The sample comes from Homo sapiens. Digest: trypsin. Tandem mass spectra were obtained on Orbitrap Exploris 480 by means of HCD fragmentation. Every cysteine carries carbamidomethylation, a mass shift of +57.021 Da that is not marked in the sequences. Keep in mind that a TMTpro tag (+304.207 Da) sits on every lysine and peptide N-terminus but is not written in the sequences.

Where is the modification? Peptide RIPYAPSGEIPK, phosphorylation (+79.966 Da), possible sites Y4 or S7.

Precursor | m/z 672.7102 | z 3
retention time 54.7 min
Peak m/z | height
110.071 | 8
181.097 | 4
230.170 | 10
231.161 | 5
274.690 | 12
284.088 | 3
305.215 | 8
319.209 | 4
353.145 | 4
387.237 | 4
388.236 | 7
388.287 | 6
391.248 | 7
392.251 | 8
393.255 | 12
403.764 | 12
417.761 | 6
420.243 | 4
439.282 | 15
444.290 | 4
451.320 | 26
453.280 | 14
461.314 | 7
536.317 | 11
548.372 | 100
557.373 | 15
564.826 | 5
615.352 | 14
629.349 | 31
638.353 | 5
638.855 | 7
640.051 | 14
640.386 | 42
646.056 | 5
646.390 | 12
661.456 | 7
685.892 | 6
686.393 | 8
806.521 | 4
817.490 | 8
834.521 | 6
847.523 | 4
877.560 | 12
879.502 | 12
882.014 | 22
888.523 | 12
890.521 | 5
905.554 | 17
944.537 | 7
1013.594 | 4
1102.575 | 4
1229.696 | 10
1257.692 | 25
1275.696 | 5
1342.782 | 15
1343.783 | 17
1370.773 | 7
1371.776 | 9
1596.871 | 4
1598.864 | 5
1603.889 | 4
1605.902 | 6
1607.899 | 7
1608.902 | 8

The assignment to S7 agrees with b5++ at 453.280, b4 at 834.521 and b5 at 905.554, while the assignment to Y4 does not. So it is S7: RIPYAPS(+79.97)GEIPK.

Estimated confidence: 99%
Matched peaks:
y1 451.32
y2 548.37
y2++ 274.69
y3 661.46
y5 847.52
b1 461.31
b1++ 231.16
b4 834.52
b4++ 417.76
b5 905.55
b5++ 453.28
y4-NH3++ 387.24
y7-H3PO4 1013.59
b2-NH3 557.37
b4-NH3 817.49
b5-NH3 888.52
b7-H3PO4++ 536.32
b8-H3PO4++ 564.83
b9-H3PO4 1257.69
b9-H3PO4++ 629.35
b10-H3PO4 1370.77
b10-H3PO4++ 685.89
a4 806.52
a5 877.56
parent-H3PO4+++ 640.05
cleaved tag 305.22
b10-H3PO4++ isotope 686.39
b10-H3PO4 isotope 1371.78